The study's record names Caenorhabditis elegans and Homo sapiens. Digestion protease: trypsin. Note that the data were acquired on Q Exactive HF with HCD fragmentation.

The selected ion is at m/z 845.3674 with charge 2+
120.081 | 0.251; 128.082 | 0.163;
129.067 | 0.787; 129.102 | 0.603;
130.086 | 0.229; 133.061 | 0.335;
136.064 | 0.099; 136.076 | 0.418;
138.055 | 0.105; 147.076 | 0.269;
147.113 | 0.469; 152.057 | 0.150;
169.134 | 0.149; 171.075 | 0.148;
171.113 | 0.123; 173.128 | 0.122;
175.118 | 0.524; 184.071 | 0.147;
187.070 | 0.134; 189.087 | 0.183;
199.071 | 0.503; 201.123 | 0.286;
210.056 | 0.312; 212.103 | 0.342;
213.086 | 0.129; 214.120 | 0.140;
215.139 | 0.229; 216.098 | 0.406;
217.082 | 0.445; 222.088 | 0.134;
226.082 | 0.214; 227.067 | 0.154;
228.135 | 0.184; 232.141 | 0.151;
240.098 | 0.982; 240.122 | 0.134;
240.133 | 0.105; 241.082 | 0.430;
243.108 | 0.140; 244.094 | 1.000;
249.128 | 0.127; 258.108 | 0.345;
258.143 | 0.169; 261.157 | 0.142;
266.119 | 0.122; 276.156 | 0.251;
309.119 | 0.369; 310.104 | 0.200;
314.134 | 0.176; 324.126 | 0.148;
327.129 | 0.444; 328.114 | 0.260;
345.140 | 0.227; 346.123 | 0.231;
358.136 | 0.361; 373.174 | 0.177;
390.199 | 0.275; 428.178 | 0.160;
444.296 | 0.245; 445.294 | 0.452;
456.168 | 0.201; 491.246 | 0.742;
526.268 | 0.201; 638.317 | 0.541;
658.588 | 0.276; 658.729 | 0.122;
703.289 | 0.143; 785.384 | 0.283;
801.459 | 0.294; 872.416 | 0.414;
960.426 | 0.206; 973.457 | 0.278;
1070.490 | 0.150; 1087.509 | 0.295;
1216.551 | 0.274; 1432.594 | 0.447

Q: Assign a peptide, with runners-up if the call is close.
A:
1. EQSEENTSFFTNEK (prob. 99%)

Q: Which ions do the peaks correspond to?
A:
120.081: Imm-F
129.102: y1-H2O
130.086: y1-NH3
147.113: y1
240.098: b2-H2O
241.082: b2-NH3
258.108: b2
258.143: y2-H2O
276.156: y2
327.129: b3-H2O
328.114: b3-NH3
345.140: b3
346.123: int(SEE)
373.174: y3-NH3
390.199: y3
456.168: b4-H2O
491.246: y4
638.317: y5
785.384: y6
872.416: y7
973.457: y8
1070.490: y9-NH3
1087.509: y9
1216.551: y10

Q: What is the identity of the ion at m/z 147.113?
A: Peak m/z 147.113 -> y1: the last residue (K), charge 1+.

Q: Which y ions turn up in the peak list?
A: y1, y2, y3, y4, y5, y6, y7, y8, y9 and y10.

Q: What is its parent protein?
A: Vitellogenin-1 (vit-1, P55155, Caenorhabditis elegans), residues 166 to 179; it is shared, with other genes numbering 1.